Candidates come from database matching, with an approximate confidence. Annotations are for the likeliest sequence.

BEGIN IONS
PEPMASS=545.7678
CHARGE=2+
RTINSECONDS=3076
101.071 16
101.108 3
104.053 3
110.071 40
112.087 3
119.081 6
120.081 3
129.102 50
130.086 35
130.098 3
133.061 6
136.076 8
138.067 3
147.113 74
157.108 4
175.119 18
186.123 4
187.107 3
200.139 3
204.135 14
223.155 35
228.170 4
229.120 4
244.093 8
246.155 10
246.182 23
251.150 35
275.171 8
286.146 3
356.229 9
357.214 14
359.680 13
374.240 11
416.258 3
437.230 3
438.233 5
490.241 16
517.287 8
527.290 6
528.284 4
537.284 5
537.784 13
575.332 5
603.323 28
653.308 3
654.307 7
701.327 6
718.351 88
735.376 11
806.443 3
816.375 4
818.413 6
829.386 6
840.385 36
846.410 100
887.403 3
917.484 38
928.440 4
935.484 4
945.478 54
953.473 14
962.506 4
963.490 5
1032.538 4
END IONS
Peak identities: 147.113 -> y_1+ +K | 204.135 -> y_2+ +G | 275.171 -> y_3+ +A | 438.233 -> y_4+ +Y | 654.307 -> y_6+ +SE | 840.385 -> y_7+ +W | 953.473 -> y_8+ +L | 251.150 -> b_2+ +HL | 437.230 -> b_3+ +W | 653.308 -> b_5+ +SE | 816.375 -> b_6+ +Y | 887.403 -> b_7+ +A | 129.102 -> y_1-H2O+ | 130.086 -> y_1-NH3+ | 186.123 -> y_2-H2O+ | 187.107 -> y_2-NH3+ | 223.155 -> a_2+ | 101.108 -> Imm-K | 110.071 -> Imm-H | 136.076 -> Imm-Y
Candidates, best first: {"HLWSEYAGK": "confident"}
Modified residues: none
Precursor mass error: -3.0 ppm
Observed mass: 1089.521 Da
Stretches of unproven order: S4-E5
Probable second peptide in the scan: REGFLDQVK [z=2] - 246.182 -> y_2+ | 374.240 -> y_3+ | 490.241 -> b_4+ | 603.323 -> b_5+ | 718.351 -> b_6+ | 806.443 -> y_7+ | 846.410 -> b_7+ | 935.484 -> y_8+ | 945.478 -> b_8+

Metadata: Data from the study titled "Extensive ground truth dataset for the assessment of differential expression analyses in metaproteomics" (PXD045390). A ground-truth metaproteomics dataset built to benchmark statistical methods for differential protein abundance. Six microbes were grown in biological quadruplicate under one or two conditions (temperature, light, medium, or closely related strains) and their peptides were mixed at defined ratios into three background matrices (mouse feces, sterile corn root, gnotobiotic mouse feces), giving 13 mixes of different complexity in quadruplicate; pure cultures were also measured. Proteins were proteolysed with trypsin. MS/MS on Orbitrap Exploris 480, fragmentation by HCD.